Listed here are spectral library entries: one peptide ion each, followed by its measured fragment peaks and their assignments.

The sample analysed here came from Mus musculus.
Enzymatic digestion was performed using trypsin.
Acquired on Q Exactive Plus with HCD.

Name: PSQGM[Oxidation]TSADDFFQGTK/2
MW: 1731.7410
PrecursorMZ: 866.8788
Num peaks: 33
120.08 226 imm F
129.10 287 y1-18
147.11 651 y1
147.49 135
149.00 131
157.10 229 a2
159.09 181
185.09 550 b2
190.32 132
248.16 175 y2
295.14 351 b3-18
305.18 834 y3
370.17 147 b4
403.51 148
416.21 292 y4-17
433.24 341 y4
529.27 698
580.31 287 y5
600.24 222 b6-18
727.38 295 y6
733.83 175
765.82 181 y14-18^2
835.38 259
842.40 289 y7
847.76 171
957.43 780 y8
1028.46 944 y9
1115.49 999 y10
1216.55 904 y11
1300.58 197
1356.60 919 y13-64
1363.54 169
1420.60 347 y13
How sure: firm

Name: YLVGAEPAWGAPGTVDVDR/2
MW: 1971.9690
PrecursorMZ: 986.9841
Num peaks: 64
136.08 230 imm Y
138.06 38
148.96 51
149.08 29
159.09 40 imm W
169.10 40 internal PA
175.12 106 y1
185.13 56
204.09 40
227.10 42 internal EP
228.13 53 internal VGA
249.16 207 a2
258.11 41 internal GAE
277.15 259 b2
292.13 49
298.21 31
303.17 75
348.19 294
355.17 37
357.18 62 internal VGAE
373.21 67
389.21 120 y3
390.23 28
405.21 56
412.20 29 internal PAWG
421.17 38
433.29 45
459.26 35
461.27 137
483.24 55 internal PAWGA
487.24 55
506.26 39
532.31 39
534.25 74
574.36 28
582.29 36
605.33 37 a6
615.31 50 b6-18
633.32 50 b6
670.83 58 y13^2
728.40 35
761.38 29 y7
858.43 489 y8
929.47 91 y9
937.46 30
954.48 195
1112.56 71
1172.57 161 y11
1226.60 43
1227.60 48
1243.61 80 y12
1322.65 34 y13-18
1327.65 98
1340.66 999 y13
1380.67 31
1381.66 46
1398.68 153
1451.68 48 y14-18
1469.70 127 y14
1511.77 46
1512.75 48
1540.72 38
1597.76 137 y16
1696.84 40
How sure: good